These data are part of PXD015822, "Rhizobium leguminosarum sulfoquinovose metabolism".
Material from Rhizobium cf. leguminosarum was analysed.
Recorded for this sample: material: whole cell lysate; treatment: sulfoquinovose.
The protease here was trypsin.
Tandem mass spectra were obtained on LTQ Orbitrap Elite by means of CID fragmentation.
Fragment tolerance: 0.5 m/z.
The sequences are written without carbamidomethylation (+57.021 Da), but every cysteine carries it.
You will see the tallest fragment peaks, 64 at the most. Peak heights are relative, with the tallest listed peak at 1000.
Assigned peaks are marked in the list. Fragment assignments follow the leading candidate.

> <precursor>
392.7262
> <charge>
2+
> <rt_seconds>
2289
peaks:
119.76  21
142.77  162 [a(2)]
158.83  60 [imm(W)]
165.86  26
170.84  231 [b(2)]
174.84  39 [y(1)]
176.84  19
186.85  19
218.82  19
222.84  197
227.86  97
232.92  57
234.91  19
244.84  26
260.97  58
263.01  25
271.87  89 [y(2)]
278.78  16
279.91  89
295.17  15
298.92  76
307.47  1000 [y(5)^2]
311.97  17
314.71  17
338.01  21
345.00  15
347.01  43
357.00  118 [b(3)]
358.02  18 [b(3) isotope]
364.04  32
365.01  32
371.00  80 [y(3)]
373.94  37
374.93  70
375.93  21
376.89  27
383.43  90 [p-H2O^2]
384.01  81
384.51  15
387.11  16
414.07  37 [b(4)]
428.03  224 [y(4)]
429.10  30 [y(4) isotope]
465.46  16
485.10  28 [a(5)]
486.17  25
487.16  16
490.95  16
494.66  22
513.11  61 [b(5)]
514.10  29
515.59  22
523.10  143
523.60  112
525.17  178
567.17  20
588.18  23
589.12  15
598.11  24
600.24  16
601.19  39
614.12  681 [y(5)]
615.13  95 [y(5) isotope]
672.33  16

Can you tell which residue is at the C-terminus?
R, arginine.

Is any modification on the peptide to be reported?
No, there is none to report.

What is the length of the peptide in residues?
It contains 7 residues.

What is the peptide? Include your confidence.
1. AVWGVPR	98%

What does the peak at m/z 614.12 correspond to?
At m/z 614.12: y(5), corresponding to the last 5 residues (WGVPR), charge 1+.

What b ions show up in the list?
b2, b3, b4 and b5.

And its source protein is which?
Glycosyl hydrolase (A4U53_25385, A0A179BNP5, Rhizobium leguminosarum), residues 313 to 319; number of other genes with the same peptide: 16.

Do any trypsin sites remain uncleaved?
No site was missed.